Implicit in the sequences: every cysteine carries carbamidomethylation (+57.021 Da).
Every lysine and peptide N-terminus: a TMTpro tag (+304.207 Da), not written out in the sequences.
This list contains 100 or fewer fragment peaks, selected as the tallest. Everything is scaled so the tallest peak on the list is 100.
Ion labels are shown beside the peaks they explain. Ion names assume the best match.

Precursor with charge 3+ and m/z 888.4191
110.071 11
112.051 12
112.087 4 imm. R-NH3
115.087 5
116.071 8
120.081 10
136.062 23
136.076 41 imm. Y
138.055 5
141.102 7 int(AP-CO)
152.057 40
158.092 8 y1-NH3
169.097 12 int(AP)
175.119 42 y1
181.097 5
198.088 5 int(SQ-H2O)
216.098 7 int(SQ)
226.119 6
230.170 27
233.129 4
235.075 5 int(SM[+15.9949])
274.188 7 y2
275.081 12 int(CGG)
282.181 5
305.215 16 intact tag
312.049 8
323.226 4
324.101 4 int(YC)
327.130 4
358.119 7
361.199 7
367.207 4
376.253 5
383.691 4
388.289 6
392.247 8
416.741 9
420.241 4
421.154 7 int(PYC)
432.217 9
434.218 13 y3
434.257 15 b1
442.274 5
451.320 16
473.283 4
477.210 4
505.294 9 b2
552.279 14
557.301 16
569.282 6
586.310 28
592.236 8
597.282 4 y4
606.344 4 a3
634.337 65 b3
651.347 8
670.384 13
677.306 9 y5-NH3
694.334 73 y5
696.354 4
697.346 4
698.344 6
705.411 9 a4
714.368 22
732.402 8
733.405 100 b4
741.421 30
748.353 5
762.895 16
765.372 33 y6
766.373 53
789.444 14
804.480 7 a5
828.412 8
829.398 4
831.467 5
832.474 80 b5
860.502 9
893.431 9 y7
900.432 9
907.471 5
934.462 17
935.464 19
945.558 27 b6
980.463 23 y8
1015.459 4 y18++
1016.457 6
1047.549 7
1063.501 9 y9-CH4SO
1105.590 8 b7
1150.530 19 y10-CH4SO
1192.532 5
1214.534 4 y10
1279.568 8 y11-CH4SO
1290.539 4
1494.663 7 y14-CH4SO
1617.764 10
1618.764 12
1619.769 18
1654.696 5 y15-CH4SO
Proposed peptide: EAEVVLCGGTESM[+15.9949]SQAPYCVR 99%
Theoretical neutral mass: 2662.2362 Da
Intensity explained: 52%
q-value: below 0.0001
Protein match: 3-ketoacyl-CoA thiolase, mitochondrial (ACAA2, P42765)
Location: 110-130

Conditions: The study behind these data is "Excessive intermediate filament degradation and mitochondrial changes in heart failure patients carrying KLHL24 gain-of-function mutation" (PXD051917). The specimen is from Homo sapiens. For digestion, trypsin was used. The instrument was Orbitrap Exploris 480, and the fragmentation method was HCD.